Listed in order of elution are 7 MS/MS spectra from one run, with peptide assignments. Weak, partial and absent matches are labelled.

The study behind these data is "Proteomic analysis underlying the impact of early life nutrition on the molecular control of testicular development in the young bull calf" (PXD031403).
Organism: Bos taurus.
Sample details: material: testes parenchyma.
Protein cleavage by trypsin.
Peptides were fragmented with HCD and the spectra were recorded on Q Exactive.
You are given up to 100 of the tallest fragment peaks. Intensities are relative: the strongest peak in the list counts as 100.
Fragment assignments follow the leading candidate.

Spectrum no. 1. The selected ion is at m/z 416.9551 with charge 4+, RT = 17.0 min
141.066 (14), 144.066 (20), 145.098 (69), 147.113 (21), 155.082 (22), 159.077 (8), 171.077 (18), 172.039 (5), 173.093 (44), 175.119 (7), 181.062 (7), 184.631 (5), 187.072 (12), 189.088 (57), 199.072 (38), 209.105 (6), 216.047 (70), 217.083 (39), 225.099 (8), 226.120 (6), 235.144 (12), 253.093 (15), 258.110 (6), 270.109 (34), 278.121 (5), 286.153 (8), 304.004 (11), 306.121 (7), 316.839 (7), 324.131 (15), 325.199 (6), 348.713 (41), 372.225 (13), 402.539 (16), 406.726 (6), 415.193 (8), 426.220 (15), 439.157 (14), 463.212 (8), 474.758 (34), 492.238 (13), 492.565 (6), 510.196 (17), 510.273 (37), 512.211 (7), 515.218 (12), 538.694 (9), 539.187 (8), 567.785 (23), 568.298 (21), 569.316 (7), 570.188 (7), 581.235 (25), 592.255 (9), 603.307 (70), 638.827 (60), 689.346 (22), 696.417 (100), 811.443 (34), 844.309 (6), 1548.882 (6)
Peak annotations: y1+ 147.113, y4+ 372.225, y7+ 696.417, y7++ 348.713, y8+ 811.443, y9++ 474.758, y9+++ 316.839, y10++ 510.273, y11++ 567.785, y12++ 603.307, y12+++ 402.539, y13++ 638.827, y13+++ 426.220, y14++ 689.346, b2+ 173.093, b2-H2O+ 155.082, b3-H2O+ 270.109, a2+ 145.098, int. AD-CO 159.077, int. AD 187.072, int. TD-CO 189.088, int. TD-H2O 199.072, int. AH 209.105, int. TD 217.083, int. HD-CO 225.099, int. PGA 226.120, int. HD 253.093, int. AAD 258.110, int. DAH 324.131, int. PAR 325.199, int. DAHD 439.157
First choice: ATDTAADAHDPARPGAK - 99%

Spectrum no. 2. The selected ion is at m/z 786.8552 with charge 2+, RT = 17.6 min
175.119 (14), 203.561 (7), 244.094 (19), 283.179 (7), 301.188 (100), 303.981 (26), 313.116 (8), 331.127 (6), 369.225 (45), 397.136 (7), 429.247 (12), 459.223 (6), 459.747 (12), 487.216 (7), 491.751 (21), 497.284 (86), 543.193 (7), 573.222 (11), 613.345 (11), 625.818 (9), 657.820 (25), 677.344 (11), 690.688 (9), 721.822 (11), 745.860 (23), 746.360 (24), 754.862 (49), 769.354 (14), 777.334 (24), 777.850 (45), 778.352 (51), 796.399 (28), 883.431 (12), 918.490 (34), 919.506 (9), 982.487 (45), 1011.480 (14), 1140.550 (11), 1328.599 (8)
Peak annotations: y1+ 175.119, y4+ 497.284, y7+ 796.399, y8+ 883.431, y9+ 1011.480, y10+ 1140.550, y12+ 1328.599, b2+ 244.094, b3+ 331.127, b3-H2O+ 313.116, parent-NH3++ 777.850, parent-NH3++ M+1 778.352
First choice: DQSTEQSPSDPPQR isolated at M+1 - 99%

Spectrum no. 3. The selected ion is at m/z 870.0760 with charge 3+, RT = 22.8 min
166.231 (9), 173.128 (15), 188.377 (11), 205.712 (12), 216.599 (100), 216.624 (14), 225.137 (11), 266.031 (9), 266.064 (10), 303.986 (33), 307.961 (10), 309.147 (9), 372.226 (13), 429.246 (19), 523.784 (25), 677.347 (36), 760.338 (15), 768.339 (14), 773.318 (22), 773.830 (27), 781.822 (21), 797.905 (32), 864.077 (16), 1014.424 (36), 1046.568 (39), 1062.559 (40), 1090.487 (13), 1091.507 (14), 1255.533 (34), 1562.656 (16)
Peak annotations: y4+ 372.226, y5+ 429.246, y12+ 1046.568, y12++ 523.784, y15++ 677.347, y18++ 797.905, b8+ 773.318, b11+ 1014.424, b14+ 1255.533, b17+ 1562.656, b17++ 781.822, b24++ 1090.487, parent-H2O+++ 864.077
First choice: GDRGENGSP(ox)GAP(ox)GAP(ox)GHP(ox)GPPGPVGPAGK - 15%; alternatively GDRGENGSP(ox)GAP(ox)GAP(ox)GHPGPP(ox)GPVGPAGK - 15%
These differ only in where the modification sits.

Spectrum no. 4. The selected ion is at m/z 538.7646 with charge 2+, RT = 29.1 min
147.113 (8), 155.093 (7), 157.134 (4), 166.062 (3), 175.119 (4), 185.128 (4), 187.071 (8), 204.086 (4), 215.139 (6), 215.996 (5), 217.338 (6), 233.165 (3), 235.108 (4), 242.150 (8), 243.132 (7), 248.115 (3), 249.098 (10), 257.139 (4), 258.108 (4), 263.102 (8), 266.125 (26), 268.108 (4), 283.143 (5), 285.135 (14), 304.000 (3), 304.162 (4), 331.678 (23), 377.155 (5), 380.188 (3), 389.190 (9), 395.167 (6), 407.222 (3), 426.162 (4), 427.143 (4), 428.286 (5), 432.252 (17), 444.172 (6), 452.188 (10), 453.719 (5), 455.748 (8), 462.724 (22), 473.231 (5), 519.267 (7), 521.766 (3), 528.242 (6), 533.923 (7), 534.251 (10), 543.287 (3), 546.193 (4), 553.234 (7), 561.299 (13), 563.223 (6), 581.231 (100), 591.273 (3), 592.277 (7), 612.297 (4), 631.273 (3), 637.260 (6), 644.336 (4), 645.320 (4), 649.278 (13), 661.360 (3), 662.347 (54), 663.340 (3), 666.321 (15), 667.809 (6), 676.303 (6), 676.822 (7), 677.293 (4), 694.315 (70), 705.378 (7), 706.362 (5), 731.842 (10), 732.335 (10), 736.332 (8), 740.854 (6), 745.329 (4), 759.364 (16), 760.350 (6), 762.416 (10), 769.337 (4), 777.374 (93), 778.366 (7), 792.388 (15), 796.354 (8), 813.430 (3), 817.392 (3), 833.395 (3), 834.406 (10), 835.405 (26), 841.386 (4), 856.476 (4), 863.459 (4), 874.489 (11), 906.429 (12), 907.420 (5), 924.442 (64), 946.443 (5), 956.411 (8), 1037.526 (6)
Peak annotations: y1+ 175.119, y2+ 304.162, y4+ 561.299, y6+ 777.374, y6++ 389.190, b2+ 243.132, y4-H2O+ 543.287, y6-H2O+ 759.364, y6-NH3+ 760.350, y6-H2O++ 380.188, a2+ 215.139
First choice: LEGESKEER - 95%

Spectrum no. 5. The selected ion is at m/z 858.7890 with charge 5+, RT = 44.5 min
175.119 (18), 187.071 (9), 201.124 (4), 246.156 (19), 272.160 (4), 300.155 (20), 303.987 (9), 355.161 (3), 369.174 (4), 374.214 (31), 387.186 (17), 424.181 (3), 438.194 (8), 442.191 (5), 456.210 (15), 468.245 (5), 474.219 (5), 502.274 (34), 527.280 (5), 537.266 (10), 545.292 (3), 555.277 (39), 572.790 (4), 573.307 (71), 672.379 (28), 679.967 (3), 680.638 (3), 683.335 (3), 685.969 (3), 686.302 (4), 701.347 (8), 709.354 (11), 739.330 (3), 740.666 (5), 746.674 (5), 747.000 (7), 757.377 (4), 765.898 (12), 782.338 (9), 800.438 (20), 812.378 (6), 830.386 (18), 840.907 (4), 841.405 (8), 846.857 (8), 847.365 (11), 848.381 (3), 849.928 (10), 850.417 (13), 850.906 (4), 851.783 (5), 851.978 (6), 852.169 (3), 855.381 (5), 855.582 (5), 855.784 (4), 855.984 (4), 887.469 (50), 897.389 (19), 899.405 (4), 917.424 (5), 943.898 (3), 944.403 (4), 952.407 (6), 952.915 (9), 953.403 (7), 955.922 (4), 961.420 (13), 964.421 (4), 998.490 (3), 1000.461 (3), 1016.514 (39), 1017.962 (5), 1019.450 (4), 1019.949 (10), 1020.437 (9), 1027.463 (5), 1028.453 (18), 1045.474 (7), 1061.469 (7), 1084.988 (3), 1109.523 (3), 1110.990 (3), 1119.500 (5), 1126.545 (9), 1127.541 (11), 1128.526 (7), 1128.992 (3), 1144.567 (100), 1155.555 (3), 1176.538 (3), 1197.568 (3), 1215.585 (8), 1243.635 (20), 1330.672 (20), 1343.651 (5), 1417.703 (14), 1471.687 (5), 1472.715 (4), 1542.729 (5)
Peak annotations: y9+ 1020.437, y15++ 782.338, y16++ 846.857, y17++ 897.389, y18++ 961.420, y19++ 1017.962, y20++ 1061.469, y23+++ 812.378, b9+ 1000.461, b15++ 848.381, b18++ 1028.453, b18+++ 685.969, b19++ 1084.988, b20++ 1128.526, y3-H2O+ 387.186, y18-H2O++ 952.407, y18-NH3++ 952.915, y21-NH3++ 1109.523, b8-H2O++ 456.210, b18-H2O++ 1019.450, b18-NH3++ 1019.949, b20-H2O++ 1119.500, b21-NH3++ 1176.538, parent-NH3^5 855.381, b18+++ M+1 686.302, y16++ M+1 847.365, parent-NH3^5 M+1 855.582, parent-NH3^5 M+2 855.784, parent-NH3^5 M+3 855.984
First choice: QSTEKPEEAPQ(deam)REPSC(cam)AEISLQTESGQAAEEGKDEGEEK - 75%; alternatively Q(deam)STEKPEEAPQREPSC(cam)AEISLQTESGQAAEEGKDEGEEK - 5%
These differ only in where the modification sits.

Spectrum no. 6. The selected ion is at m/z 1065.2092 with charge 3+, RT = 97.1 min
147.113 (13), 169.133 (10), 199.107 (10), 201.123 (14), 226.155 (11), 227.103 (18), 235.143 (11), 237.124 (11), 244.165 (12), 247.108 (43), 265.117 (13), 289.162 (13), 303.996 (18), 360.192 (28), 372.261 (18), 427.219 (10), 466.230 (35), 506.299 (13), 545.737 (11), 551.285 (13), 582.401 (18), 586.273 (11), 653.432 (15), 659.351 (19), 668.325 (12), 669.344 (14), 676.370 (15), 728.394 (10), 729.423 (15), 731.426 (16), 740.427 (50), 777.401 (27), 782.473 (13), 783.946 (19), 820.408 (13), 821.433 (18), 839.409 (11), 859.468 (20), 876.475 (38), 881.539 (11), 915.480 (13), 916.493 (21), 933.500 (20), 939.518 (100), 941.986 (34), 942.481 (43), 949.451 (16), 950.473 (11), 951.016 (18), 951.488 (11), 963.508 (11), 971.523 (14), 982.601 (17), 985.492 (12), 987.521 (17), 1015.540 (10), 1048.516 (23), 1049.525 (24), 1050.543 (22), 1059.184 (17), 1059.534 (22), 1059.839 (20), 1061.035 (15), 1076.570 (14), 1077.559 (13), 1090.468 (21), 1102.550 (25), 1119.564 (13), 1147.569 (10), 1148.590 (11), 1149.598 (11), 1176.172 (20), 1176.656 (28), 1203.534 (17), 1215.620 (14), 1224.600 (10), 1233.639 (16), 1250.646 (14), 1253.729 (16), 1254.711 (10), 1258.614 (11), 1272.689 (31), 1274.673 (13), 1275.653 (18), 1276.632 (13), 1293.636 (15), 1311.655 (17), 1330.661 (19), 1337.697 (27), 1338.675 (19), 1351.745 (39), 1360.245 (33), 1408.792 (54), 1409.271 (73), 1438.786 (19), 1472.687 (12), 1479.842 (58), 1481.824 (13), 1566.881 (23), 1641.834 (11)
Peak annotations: y2+ 289.162, y5+ 659.351, y7+ 859.468, y8+ 987.521, y9+ 1102.550, y10+ 1215.620, y11+ 1330.661, y14+ 1641.834, y14++ 821.433, y17++ 941.986, y18++ 985.492, b13+ 1224.600, b14+ 1311.655, b9-H2O+ 820.408, b14-H2O+ 1293.636, parent-H2O+++ 1059.184, parent-NH3+++ 1059.534, y17++ M+1 942.481
First choice: VVN(deam)GAGPELGTDLSPGSPTLDIDQSIEQLNR - 55%; alternatively VVNGAGPELGTDLSPGSPTLDIDQSIEQLNR isolated at M+1 - 35%
Either deamidation, or the instrument picked a heavier isotope.

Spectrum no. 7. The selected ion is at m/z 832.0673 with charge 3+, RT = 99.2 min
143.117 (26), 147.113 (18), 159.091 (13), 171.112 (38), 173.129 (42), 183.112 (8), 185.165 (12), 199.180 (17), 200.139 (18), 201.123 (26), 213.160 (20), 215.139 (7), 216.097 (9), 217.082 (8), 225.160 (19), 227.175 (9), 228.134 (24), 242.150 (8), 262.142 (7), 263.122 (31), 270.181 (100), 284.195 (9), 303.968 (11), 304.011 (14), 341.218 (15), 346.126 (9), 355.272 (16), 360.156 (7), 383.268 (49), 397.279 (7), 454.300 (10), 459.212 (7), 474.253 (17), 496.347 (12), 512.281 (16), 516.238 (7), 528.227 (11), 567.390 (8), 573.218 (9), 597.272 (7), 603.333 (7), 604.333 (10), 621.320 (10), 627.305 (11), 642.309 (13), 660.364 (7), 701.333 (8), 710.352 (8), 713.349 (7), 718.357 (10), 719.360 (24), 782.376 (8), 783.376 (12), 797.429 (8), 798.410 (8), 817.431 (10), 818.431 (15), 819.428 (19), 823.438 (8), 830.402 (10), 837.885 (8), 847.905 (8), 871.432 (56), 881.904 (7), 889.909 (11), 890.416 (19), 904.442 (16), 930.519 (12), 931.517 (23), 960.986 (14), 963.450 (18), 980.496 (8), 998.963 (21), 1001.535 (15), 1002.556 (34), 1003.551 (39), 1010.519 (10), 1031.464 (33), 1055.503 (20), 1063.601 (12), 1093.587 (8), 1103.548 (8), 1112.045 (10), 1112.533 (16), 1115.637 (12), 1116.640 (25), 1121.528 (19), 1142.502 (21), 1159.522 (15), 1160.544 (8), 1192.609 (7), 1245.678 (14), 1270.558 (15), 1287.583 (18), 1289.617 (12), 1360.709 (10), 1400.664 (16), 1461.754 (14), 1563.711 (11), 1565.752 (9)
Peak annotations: y1+ 147.113, y7+ 660.364, y8+ 797.429, y14+ 1565.752, y14++ 783.376, y15++ 847.905, y16++ 904.442, y17++ 960.986, y18++ 1010.519, y20++ 1103.548, b6+ 573.218, y13-NH3++ 710.352
First choice: DGDGEVLLEEFSEYIHAQVASGK isolated at M+1 - 90%